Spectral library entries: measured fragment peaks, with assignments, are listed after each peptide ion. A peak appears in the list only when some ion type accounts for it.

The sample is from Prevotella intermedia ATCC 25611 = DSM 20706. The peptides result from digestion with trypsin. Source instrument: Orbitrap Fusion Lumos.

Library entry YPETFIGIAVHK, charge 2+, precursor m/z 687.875
BEGIN PEAKS
110.07, 56 = Imm-H
120.08, 8 = Imm-F
129.10, 22 = y1-H2O
130.09, 8 = y1-NH3
136.08, 63 = Imm-Y
147.11, 24 = y1
199.11, 38 = int(PE-CO)
227.10, 65 = int(PE)
233.13, 36 = a2
237.14, 9 = int(VH)
242.15, 7 = int(GIA)
249.12, 7 = int(TF)
261.12, 40 = b2
266.16, 47 = y2-H2O
284.17, 100 = y2
310.14, 23 = int(PET-H2O)
328.15, 38 = int(PET)
383.24, 29 = y3
390.17, 19 = b3
421.26, 7 = int(IAVH)
454.28, 35 = y4
463.22, 7 = a4
473.20, 10 = b4-H2O
475.22, 26 = int(PETF)
491.22, 10 = b4
549.31, 8 = y10-NH3(2+)
567.36, 8 = y5
597.34, 15 = y11-H2O(2+)
606.34, 40 = y11(2+)
606.85, 49 = y11(2+) isotope
624.38, 79 = y6
678.87, 7 = precursor-H2O(2+)
737.47, 43 = y7
808.39, 8 = b7
884.54, 48 = y8
967.57, 6 = y9-H2O
985.58, 51 = y9
1096.61, 13 = y10-H2O
1114.63, 48 = y10
1211.68, 9 = y11
END PEAKS
Confidence: secure

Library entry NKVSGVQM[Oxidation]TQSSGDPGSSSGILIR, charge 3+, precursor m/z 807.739
BEGIN PEAKS
155.08, 7 = int(PG)
175.12, 15 = y1
226.12, 15 = b2-NH3
243.14, 7 = b2
244.13, 6 = int(VSG)
324.20, 6 = b3-H2O
342.21, 9 = b3
401.29, 7 = y3
429.25, 6 = b4
484.78, 5 = y10-H2O(2+)
493.79, 21 = y10(2+)
571.40, 7 = y5
585.33, 10 = b6
658.42, 9 = y6
713.39, 7 = b7
745.46, 11 = y7
832.49, 12 = y8
889.51, 29 = y9
986.56, 100 = y10
1158.61, 9 = y12
1245.65, 7 = y13
1332.67, 12 = y14
1435.66, 8 = b14
END PEAKS
Confidence: secure